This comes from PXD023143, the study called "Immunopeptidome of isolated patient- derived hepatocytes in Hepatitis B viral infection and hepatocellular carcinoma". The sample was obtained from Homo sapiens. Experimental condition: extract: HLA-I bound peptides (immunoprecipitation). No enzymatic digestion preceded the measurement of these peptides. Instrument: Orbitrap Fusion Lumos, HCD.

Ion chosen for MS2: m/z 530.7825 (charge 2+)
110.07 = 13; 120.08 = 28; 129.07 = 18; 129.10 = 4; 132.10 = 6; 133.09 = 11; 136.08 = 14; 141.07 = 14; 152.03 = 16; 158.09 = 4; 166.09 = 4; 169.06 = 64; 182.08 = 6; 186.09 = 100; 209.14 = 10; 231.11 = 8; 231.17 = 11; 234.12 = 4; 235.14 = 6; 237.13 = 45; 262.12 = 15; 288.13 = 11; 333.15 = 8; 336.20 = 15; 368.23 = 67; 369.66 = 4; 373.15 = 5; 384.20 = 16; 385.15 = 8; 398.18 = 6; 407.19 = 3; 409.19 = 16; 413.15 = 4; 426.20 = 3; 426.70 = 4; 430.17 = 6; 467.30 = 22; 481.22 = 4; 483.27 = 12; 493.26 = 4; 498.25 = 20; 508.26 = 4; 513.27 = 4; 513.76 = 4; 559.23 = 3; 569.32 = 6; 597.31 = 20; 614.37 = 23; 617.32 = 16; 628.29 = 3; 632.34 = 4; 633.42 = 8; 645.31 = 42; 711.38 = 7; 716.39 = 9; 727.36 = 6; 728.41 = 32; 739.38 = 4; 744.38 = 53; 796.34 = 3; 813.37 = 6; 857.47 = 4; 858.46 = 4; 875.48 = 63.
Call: GQFNFVHVI [99%]
Mods: none | Monoisotopic mass: 1059.5502 Da | Mass error: +0.3 ppm | Backbone bonds with an ion: 7 of 8 | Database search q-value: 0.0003 | Protein match: Tuberin (TSC2, P49815) | Taxon: Homo sapiens | Measured neutral mass: 1059.550 Da | Residues whose order the peaks leave open: G1-Q2
Interpreted peaks:
110.07 = 13 [imm. H]; 120.08 = 28 [imm. F]; 129.07 = 18 [?]; 129.10 = 4 [?]; 132.10 = 6 [y1]; 133.09 = 11 [?]; 136.08 = 14 [?]; 141.07 = 14 [?]; 152.03 = 16 [?]; 158.09 = 4 [a2]; 166.09 = 4 [?]; 169.06 = 64 [b2-NH3]; 182.08 = 6 [?]; 186.09 = 100 [b2]; 209.14 = 10 [int. VH-CO]; 231.11 = 8 [?]; 231.17 = 11 [y2]; 234.12 = 4 [int. FN-CO]; 235.14 = 6 [?]; 237.13 = 45 [int. VH]; 262.12 = 15 [int. FN]; 288.13 = 11 [?]; 333.15 = 8 [b3]; 336.20 = 15 [int. VHV]; 368.23 = 67 [y3]; 369.66 = 4 [?]; 373.15 = 5 [?]; 384.20 = 16 [int. FVH]; 385.15 = 8 [?]; 398.18 = 6 [?]; 407.19 = 3 [b7-NH3^2+]; 409.19 = 16 [int. FNF]; 413.15 = 4 [?]; 426.20 = 3 [?]; 426.70 = 4 [?]; 430.17 = 6 [b4-NH3]; 467.30 = 22 [y4]; 481.22 = 4 [?]; 483.27 = 12 [int. FVHV]; 493.26 = 4 [?]; 498.25 = 20 [int. NFVH]; 508.26 = 4 [int. FNFV]; 513.27 = 4 [?]; 513.76 = 4 [?]; 559.23 = 3 [?]; 569.32 = 6 [?]; 597.31 = 20 [?]; 614.37 = 23 [y5]; 617.32 = 16 [?]; 628.29 = 3 [?]; 632.34 = 4 [?]; 633.42 = 8 [?]; 645.31 = 42 [?]; 711.38 = 7 [y6-NH3]; 716.39 = 9 [?]; 727.36 = 6 [?]; 728.41 = 32 [y6]; 739.38 = 4 [?]; 744.38 = 53 [?]; 796.34 = 3 [?]; 813.37 = 6 [b7-NH3]; 857.47 = 4 [?]; 858.46 = 4 [?]; 875.48 = 63 [y7].